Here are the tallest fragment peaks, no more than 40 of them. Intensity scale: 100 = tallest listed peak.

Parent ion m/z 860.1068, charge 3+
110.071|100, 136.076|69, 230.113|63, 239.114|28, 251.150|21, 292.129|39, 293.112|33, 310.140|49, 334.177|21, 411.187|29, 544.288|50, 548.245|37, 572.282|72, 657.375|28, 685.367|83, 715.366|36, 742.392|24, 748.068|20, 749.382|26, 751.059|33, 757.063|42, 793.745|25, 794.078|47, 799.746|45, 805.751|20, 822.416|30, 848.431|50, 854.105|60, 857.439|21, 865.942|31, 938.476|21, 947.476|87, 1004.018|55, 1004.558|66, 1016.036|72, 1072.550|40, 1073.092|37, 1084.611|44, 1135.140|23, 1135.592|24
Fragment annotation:
imm(H) 110.071
imm(Y) 136.076
internal TQ 230.113
internal TH 239.114
internal HL 251.150
y2-H2O 292.129
y2-NH3 293.112
y2 310.140
b3 334.177
y3 411.187
a5 544.288
y4 548.245
b5 572.282
a6 657.375
b6 685.367
y21+++ 822.416
b7 848.431
prec-H2O+++ 854.105
y15-NH3++ 857.439
y15++ 865.942
y16-H2O++ 938.476
y16++ 947.476
y17++ 1004.018
b18++ 1016.036
y18++ 1072.550
Putative peptide: LGYTHLYSSTQVSVRPLQHTQY, probability 90%
PTMs: none
Chemical formula: C116H176N32O35
Theoretical neutral mass: 2577.2976 Da
Precursor error: +0.4 ppm
Matched intensity: 70%
Bonds covered: 9 of 21
Precursor neutral mass: 2577.299 Da

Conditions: The sample originates from Homo sapiens. Fragmentation technique: HCD.